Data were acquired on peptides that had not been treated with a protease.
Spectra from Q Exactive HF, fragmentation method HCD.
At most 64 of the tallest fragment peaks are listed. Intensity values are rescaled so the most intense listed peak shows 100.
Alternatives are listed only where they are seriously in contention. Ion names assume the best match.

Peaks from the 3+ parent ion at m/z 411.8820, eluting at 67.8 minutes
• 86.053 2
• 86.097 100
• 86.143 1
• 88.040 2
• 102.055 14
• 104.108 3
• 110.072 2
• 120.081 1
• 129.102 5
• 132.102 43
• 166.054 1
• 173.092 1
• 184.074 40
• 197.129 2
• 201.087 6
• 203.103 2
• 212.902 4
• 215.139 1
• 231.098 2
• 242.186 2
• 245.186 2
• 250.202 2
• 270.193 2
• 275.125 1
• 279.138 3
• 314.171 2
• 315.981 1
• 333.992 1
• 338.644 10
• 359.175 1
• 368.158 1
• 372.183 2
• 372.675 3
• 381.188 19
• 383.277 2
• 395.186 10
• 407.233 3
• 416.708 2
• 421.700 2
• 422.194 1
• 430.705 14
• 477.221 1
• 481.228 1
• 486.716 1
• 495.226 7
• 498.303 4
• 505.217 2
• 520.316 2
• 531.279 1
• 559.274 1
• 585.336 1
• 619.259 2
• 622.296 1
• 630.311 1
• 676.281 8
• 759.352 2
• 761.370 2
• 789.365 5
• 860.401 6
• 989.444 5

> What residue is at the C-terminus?
Leucine or isoleucine, written L/I.

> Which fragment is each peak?
132.102 y1 +L
245.186 y2 +L
231.098 b2 +TE
368.158 b3 +H
505.217 b4 +H
619.259 b5 +N
676.281 b6 +G
338.644 b6^2+
789.365 b7 +I
395.186 b7^2+
860.401 b8 +A
430.705 b8^2+
989.444 b9 +E
495.226 b9^2+
421.700 b8-H2O^2+
422.194 b8-NH3^2+
486.716 b9-NH3^2+
203.103 a2
477.221 a4
761.370 a7
173.092 internal AE-CO
201.087 internal AE
275.125 internal HH
314.171 internal IAE
86.097 L/I immonium
102.055 E immonium
110.072 H immonium

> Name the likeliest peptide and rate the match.
TEHHNGIAELL, confident